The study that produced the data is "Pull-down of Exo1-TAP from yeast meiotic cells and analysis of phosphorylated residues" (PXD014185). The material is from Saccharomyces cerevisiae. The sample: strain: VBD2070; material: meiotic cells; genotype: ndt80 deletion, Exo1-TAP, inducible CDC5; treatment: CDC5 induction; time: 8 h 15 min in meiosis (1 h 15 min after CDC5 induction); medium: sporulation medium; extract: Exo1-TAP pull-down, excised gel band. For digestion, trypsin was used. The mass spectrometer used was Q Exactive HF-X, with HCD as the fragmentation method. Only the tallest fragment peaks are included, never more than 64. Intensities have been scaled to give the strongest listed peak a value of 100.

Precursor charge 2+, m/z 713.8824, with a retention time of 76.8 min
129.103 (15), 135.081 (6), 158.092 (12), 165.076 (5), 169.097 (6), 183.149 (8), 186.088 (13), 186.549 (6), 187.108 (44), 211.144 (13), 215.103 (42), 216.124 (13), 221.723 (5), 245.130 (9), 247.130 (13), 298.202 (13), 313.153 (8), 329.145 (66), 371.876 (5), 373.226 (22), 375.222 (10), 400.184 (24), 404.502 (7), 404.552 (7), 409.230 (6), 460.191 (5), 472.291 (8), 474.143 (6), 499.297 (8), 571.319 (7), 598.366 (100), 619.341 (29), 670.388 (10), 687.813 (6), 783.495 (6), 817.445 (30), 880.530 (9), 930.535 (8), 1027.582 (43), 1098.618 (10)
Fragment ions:
m/z 247.130: y2
m/z 375.222: y3
m/z 619.341: y5
m/z 817.445: y7
m/z 409.230: y7++
m/z 930.535: y8
m/z 1027.582: y9
m/z 1098.618: y10
m/z 215.103: b2
m/z 329.145: b3
m/z 400.184: b4
m/z 187.108: a2
m/z 158.092: int NA-CO
m/z 169.097: int AP
m/z 183.149: int PL-CO
m/z 186.088: int NA
m/z 211.144: int PL
m/z 245.130: int PF
m/z 373.226: int PFK
m/z 472.291: int PFKV
m/z 670.388: int PTPFKV
Interpretation: DVNAPLPTPFKVE
Chance of being right: 0.99
Close rivals: nothing close
Elemental formula: C66H103N15O20
Precursor mass error: -0.1 ppm
Protein match: 26S proteasome regulatory subunit RPN2 (RPN2, A6ZVJ8)
Residues: 925-937